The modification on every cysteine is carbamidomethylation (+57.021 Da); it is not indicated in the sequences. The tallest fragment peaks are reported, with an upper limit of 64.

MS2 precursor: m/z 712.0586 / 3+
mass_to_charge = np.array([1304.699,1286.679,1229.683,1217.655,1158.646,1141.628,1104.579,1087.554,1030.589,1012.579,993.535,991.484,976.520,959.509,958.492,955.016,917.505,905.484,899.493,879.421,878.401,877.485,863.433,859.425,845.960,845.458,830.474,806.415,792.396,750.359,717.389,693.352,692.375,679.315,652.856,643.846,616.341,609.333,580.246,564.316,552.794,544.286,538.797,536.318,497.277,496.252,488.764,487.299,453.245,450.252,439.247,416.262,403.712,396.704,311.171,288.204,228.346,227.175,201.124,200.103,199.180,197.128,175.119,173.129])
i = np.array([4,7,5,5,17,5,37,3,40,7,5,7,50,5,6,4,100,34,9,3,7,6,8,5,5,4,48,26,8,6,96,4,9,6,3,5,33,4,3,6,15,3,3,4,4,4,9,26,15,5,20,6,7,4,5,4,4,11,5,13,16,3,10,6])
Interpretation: ILEAHQNVAQLSLTEAQLR
Posterior probability: 0.99
Not ruled out: none
Formula: C92H156N28O30; Precursor mass error: -0.1 ppm; Intensity explained: 85%; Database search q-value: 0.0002; Protein's organism: Mus musculus; Order not shown by the fragments: E3-H5
Labelled peaks: 175.12: y1+, 288.20: y2+, 416.26: y3+, 487.30: y4+, 616.34: y5+, 717.39: y6+, 830.47: y7+, 917.51: y8+, 1030.59: y9+, 1158.65: y10+, 1229.68: y11+, 227.18: b2+, 564.32: b5+, 692.38: b6+, 806.42: b7+, 403.71: b7++, 905.48: b8+, 453.25: b8++, 976.52: b9+, 488.76: b9++, 1104.58: b10+, 552.79: b10++, 1217.66: b11+, 609.33: b11++, 1304.70: b12+, 652.86: b12++, 899.49: y8-H2O+, 450.25: y8-H2O++, 1012.58: y9-H2O+, 1141.63: y10-NH3+, 845.46: y15-H2O++, 1087.55: b10-NH3+, 544.29: b10-NH3++, 1286.68: b12-H2O+, 643.85: b12-H2O++, 199.18: a2+, 536.32: a5+, 877.49: a8+, 173.13: int(LS-CO), 200.10: int(AQ), 201.12: int(LS), 845.96: y15-H2O++ isotope

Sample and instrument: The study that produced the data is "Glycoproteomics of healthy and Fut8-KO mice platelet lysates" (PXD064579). Sample species: Mus musculus. The study checks by N-glycoproteomics whether knocking out Fut8, the enzyme that adds core fucose, removes core fucosylation from mouse platelet proteins. Platelet lysates from healthy wild-type mice (n = 3) and Fut8 knockout mice (n = 3) were compared. The sample: material: platelet lysate; extract: HILIC glycopeptide enrichment of tryptic peptides. The sample was digested using trypsin. The peptide ions were fragmented by HCD; the mass spectrometer was Orbitrap Exploris 480.